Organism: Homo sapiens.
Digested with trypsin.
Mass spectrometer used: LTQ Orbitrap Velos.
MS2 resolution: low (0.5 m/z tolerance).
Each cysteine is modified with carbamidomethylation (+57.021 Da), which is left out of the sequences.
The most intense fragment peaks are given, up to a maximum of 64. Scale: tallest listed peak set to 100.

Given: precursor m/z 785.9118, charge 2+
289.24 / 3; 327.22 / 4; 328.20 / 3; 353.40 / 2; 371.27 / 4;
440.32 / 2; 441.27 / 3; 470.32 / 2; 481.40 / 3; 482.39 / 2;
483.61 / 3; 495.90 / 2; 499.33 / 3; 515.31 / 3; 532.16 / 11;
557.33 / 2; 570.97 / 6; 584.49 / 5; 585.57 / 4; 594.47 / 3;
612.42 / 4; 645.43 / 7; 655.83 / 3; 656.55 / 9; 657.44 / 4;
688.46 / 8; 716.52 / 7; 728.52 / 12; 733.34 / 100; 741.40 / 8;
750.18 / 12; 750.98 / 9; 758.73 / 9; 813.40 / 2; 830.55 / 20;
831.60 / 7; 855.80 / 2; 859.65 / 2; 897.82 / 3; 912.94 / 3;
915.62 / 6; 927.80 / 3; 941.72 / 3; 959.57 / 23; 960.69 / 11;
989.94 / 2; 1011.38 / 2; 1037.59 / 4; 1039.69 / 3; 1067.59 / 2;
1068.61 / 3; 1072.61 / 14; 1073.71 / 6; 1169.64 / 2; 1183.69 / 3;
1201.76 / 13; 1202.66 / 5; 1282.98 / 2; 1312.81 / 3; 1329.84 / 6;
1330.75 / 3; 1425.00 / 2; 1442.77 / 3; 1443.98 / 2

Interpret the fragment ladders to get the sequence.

The precursor sits at m/z 785.9118 with charge 2+, so the neutral mass is 1569.809 Da.

For the y series, read from the C-terminus and start from water plus a proton (19.018):
y2 289.24: +270.22 = a gap, perhaps N + R
y4 532.16: +242.92 = a gap, perhaps D + K/Q, or E + N, or G + W, or R + S
y5 645.43: +113.27 = L/I
y6 716.52: +71.09 = A
y7 830.55: +114.03 = N
y8 959.57: +129.02 = E
y9 1072.61: +113.04 = L/I
y10 1201.76: +129.15 = E
y11 1329.84: +128.08 = K/Q
y12 1442.77: +112.93 = L/I
Mass difference, last y ion to MH+: 128.05 = K/Q

Starting from a proton (1.007), the b series reads from the N-terminus:
b? 499.33: +498.32 = residues not identified by this step
b? 612.42: +113.09 = L/I
b? 741.40: +128.98 = E
b? 1039.69: +298.29 = residues not identified by this step

Sequence with mass gaps: (K/Q)L(K/Q)ELENAL<gap 242.92><gap 270.22>. L stands for leucine or isoleucine, which have the same mass.

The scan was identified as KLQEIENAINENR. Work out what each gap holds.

The gap of 242.92 is NE, calculated 243.086.
The gap of 270.22 is NR, calculated 270.144.
Its calculated mass is 1569.811 Da, and the precursor gives 1569.809.

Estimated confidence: confident, 99%
Ions assigned:
* 959.57 = y8
* 830.55 = y7
* 1072.61 = y9
* 1201.76 = y10
* 532.16 = y4
* 960.69 = y8 isotope
* 656.55 = y11-18^2
* 741.40 = b6
* 645.43 = y5
* 716.52 = y6
* 831.60 = y7 isotope
* 1073.71 = y9 isotope
* 1329.84 = y11
* 584.49 = a5
* 1202.66 = y10 isotope
* 612.42 = b5
* 594.47 = b5-18
* 1039.69 = b9
* 289.24 = y2
* 515.31 = y4-17
* 1312.81 = y11-17
* 481.40 = b4-18
* 499.33 = b4
* 1330.75 = y11 isotope
* 1442.77 = y12
* 1183.69 = y10-18
* 353.40 = b3-17
* 813.40 = y7-17